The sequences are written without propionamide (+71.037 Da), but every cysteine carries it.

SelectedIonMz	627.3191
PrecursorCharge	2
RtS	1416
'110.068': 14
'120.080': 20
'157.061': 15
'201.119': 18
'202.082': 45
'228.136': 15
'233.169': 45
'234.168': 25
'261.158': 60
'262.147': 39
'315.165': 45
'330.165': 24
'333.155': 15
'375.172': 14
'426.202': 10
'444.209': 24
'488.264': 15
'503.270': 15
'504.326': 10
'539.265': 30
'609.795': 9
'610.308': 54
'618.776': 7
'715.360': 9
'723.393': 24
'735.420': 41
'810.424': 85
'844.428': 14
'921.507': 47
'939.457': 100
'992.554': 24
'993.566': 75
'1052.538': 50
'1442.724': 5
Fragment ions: 539.265 -> y4, 610.308 -> y5, 723.393 -> y6, 810.424 -> y7, 939.457 -> y8, 1052.538 -> y9, 202.082 -> b2, 315.165 -> b3, 444.209 -> b4, 715.360 -> b7, 375.172 -> y3-NH3, 426.202 -> b4-H2O, 844.428 -> b8-H2O, 330.165 -> internal SLE, 333.155 -> internal AFN, 120.080 -> imm F
Shortlist:
* NSLESLAFNMK: 0.90
Elemental formula: C54H88N14O18S
Theoretical neutral mass: 1252.6122 Da
Explained intensity: 54%
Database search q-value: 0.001
Source protein: Heat shock cognate 70 (A0A8C4F5Y9)
Order not fixed by the main ion series: N1-S2, F8-K11

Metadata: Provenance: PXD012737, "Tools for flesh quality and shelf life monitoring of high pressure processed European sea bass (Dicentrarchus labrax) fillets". organism=Dicentrarchus labrax. Sample conditions: run type: pooled QC. Digest: trypsin. Mass spectrometer used: TripleTOF 5600.